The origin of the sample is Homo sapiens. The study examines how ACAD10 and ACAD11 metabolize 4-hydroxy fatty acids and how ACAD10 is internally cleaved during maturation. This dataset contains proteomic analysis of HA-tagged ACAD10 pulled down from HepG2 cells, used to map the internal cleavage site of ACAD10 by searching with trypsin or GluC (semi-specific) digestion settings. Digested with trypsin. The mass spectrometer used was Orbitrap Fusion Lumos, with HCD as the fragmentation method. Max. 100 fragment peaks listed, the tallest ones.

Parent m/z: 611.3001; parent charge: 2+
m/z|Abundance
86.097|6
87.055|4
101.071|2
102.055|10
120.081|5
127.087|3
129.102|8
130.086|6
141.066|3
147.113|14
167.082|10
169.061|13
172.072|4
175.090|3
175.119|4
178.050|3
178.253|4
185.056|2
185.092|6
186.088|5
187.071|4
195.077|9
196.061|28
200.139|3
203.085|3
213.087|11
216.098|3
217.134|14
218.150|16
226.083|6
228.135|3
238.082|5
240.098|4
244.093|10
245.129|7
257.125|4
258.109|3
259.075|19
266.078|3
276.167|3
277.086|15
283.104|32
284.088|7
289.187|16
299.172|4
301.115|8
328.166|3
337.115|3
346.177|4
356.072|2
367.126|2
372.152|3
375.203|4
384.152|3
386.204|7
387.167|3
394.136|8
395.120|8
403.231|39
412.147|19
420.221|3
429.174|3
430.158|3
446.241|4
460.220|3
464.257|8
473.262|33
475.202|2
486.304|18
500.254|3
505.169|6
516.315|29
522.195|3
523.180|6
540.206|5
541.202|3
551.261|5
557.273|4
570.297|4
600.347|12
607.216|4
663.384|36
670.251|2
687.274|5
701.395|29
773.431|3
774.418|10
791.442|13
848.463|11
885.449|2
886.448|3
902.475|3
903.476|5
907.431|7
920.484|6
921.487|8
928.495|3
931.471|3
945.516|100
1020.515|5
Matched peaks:
- y1, 175.119
- y2, 276.167
- y4, 486.304
- y5, 600.347
- y6, 701.395
- y7, 848.463
- y8, 945.516
- y8²⁺, 473.262
- b2, 277.086
- y8-NH3, 928.495
- y8-H2O²⁺, 464.257
- b2-CH4SO, 213.087
- b2-H2O, 259.075
- a1, 102.055
- internal PFT-H2O, 328.166
- internal PFT, 346.177
- internal PFTN, 460.220
- internal PFTNP, 557.273
- imm(L/I), 86.097
- imm(N), 87.055
- imm(F), 120.081
Call: EM(+15.99)PFTNPLTR (firm)
Molecular formula: C53H84N14O17S
Calculated monoisotopic mass: 1220.5860 Da
Precursor mass error: -0.3 ppm
Share of listed intensity explained: 35%
Bonds covered: 7 of 9
Taxon: Homo sapiens
Residues the ladder does not order: E1-M2, P7-L8